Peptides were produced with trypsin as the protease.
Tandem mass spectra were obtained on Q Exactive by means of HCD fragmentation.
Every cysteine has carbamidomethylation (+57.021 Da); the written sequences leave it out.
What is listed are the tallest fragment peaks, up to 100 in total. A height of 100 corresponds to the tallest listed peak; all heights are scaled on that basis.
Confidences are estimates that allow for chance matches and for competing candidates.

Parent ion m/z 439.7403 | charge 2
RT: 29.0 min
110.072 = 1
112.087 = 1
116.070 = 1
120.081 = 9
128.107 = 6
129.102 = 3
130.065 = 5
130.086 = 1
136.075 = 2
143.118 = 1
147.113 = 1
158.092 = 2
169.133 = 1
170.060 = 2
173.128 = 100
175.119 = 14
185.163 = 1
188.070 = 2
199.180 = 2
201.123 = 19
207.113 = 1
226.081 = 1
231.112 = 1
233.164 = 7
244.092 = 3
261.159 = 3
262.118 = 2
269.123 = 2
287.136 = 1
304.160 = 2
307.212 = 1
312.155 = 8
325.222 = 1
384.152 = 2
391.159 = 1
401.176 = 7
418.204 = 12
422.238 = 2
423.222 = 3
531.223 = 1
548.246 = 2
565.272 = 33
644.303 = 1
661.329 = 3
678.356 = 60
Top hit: SILFNER, probability 99%
Precursor error: +0.3 ppm
Explained intensity: 84%
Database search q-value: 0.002
Order not fixed by the main ion series: S1-I2
Annotated peaks:
ion	m/z
a2	173.128
y5	678.356
y4	565.272
b2	201.123
y1	175.119
y3	418.204
F immonium	120.081
LF-CO internal	233.164
y3-NH3	401.176
NE internal	244.092
LF internal	261.159
y5-NH3	661.329
y4-NH3	548.246
y2	304.160
y1-NH3	158.092
FN internal	262.118
NE-H2O internal	226.081
y2-NH3	287.136
R-NH3 immonium	112.087
FNE internal	391.159